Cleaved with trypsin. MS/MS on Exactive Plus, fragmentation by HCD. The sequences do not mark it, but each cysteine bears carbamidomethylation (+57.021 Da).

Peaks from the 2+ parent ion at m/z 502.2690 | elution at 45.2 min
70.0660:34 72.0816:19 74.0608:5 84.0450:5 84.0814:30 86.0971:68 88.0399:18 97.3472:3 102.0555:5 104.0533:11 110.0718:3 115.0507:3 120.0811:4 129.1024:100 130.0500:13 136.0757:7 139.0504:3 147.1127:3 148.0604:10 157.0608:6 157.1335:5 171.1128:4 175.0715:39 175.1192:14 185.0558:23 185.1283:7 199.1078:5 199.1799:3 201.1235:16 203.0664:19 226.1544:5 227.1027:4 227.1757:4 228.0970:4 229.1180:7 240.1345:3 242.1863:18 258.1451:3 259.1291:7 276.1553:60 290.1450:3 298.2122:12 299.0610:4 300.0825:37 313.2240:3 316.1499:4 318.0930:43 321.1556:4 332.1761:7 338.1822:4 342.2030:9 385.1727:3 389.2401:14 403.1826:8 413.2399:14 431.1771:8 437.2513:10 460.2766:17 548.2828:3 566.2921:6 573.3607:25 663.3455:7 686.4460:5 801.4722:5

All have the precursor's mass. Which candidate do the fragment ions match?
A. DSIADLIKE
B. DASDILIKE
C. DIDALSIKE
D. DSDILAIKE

Answer D: DSDILAIKE.

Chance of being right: 99%
Labelled peaks: 84.0450: Imm-E-18; 84.0814: Imm-K-17; 86.0971: Imm-L/I; 88.0399: a_1; 102.0555: Imm-E; 130.0500: y_1-18; 148.0604: y_1; 157.1335: internal LA-28; 175.0715: a_2; 185.0558: b_2-18; 185.1283: internal LA; 199.1799: internal IL-28; 201.1235: internal DI-28; 203.0664: b_2; 227.1757: internal IL; 229.1180: internal DI; 242.1863: internal IK; 258.1451: y_2-18; 259.1291: y_2-17; 276.1553: y_2; 298.2122: internal ILA; 300.0825: b_3-18; 313.2240: internal AIK; 316.1499: internal SDI; 318.0930: b_3; 342.2030: internal DIL; 389.2401: y_3; 403.1826: a_4; 413.2399: internal DILA; 431.1771: b_4; 460.2766: y_4; 573.3607: y_5; 686.4460: y_6; 801.4722: y_7